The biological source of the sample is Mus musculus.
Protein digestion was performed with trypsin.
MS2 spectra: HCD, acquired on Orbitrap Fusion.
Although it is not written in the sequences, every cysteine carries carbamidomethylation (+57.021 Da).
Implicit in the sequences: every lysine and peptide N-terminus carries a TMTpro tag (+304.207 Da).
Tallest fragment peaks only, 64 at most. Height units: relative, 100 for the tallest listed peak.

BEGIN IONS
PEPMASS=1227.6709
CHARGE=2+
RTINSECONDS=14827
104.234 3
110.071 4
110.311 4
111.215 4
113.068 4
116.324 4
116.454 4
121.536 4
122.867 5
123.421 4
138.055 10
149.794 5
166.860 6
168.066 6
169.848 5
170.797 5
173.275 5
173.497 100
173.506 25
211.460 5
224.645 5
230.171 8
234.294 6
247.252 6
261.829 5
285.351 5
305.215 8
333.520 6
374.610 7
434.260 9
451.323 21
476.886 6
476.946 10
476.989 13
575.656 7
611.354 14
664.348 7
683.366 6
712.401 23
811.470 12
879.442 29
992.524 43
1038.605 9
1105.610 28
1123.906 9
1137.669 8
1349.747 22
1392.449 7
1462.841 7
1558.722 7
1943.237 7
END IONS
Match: ETESQLLPDVGAVVTCK
Est. probability: 99%
Theoretical neutral mass: 2453.3333 Da
Error: -2.5 ppm
Share of listed intensity explained: 42%
Bonds covered: 11 of 16
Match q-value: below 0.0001
Protein: Exosome complex component CSL4 (Exosc1, Q9DAA6)
Location: 58-74
Precursor neutral mass: 2453.327 Da
Order taken from the database: T2-E3, S4-Q5, P8-D9, G11-V13
Peak identities:
tag ion	305.215
b1	434.260
y1	451.323
y2	611.354
b3	664.348
y3	712.401
y4	811.470
b5	879.442
b6	992.524
y7	1038.605
b7	1105.610
y8	1137.669
y10	1349.747
y11	1462.841